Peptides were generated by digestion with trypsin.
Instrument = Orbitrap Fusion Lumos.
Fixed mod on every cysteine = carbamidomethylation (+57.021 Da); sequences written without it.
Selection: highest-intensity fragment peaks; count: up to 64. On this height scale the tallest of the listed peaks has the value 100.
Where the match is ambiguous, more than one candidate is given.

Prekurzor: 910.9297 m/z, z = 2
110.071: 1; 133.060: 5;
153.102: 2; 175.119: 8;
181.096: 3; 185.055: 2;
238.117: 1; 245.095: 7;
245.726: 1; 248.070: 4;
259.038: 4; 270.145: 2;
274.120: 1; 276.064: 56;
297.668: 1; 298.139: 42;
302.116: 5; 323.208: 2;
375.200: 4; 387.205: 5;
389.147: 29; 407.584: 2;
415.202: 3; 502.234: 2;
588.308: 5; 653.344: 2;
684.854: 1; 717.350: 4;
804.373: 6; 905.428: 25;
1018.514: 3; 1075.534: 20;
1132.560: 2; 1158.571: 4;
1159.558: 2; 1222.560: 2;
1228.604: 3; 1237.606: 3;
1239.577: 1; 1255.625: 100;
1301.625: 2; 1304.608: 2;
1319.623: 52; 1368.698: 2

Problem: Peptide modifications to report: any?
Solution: Yes, report oxidation on M6.

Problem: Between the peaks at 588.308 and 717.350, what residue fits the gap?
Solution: Gap: 129.042 | Match: glutamate (E) | Residue mass: 129.043

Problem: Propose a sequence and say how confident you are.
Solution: DCLIPM[Oxidation]GITSENVAER
Match confidence: 99%
Other contenders: n/a

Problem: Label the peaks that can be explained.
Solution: y1 175.119 | y3 375.200 | y5 588.308 | y6 717.350 | y8 905.428 | y9 1018.514 | y10 1075.534 | y11 1222.560 | y12 1319.623 | b2 276.064 | b3 389.147 | b4 502.234 | y11-CH4SO 1158.571 | y12-CH4SO 1255.625 | a2 248.070 | internal PM[Oxidation] 245.095 | internal CL 274.120 | internal PM[Oxidation]G 302.116 | internal CLI 387.205 | internal IPM[Oxidation]G 415.202

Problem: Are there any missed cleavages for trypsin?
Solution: Missed sites: 0.